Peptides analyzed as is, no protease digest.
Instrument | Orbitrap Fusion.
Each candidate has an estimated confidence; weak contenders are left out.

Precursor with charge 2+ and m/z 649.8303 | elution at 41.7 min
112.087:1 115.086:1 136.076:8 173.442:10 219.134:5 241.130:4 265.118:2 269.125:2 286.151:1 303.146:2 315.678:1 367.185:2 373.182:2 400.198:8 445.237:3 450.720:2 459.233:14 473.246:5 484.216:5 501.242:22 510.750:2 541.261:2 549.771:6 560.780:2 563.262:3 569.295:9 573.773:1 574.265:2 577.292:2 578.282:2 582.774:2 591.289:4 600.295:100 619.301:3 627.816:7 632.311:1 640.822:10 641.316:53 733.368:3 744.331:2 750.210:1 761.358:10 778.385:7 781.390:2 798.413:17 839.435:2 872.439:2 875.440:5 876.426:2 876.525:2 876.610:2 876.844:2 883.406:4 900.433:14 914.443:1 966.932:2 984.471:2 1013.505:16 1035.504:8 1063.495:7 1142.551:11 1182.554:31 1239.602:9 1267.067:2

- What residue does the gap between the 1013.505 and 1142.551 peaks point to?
  The spacing comes out at 129.046. That corresponds to glutamate (E), residue mass 129.043.

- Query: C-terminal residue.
  V (valine).

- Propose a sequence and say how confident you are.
  RESQPYRYTV 0.99

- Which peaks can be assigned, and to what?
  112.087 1 imm. R-NH3
115.086 1 none
136.076 8 imm. Y
173.442 10 none
219.134 5 y2
241.130 4 none
265.118 2 int. YT
269.125 2 b2-NH3
286.151 1 b2
303.146 2 none
315.678 1 none
367.185 2 none
373.182 2 b3
400.198 8 none
445.237 3 none
450.720 2 b7-NH3++
459.233 14 b7++
473.246 5 a4
484.216 5 b4-NH3
501.242 22 b4
510.750 2 none
541.261 2 none
549.771 6 none
560.780 2 none
563.262 3 y9-NH3++
569.295 9 none
573.773 1 none
574.265 2 none
577.292 2 none
578.282 2 none
582.774 2 b9-NH3++
591.289 4 b9++
600.295 100 none
619.301 3 none
627.816 7 none
632.311 1 none
640.822 10 prec-H2O++
641.316 53 prec-NH3++
733.368 3 a6
744.331 2 b6-NH3
750.210 1 none
761.358 10 b6
778.385 7 none
781.390 2 y6-NH3
798.413 17 y6
839.435 2 none
872.439 2 none
875.440 5 none
876.426 2 none
876.525 2 none
876.610 2 none
876.844 2 none
883.406 4 none
900.433 14 b7-NH3
914.443 1 none
966.932 2 none
984.471 2 none
1013.505 16 y8
1035.504 8 none
1063.495 7 b8-NH3
1142.551 11 y9
1182.554 31 none
1239.602 9 none
1267.067 2 none

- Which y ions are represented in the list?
  y2, y6, y8 and y9.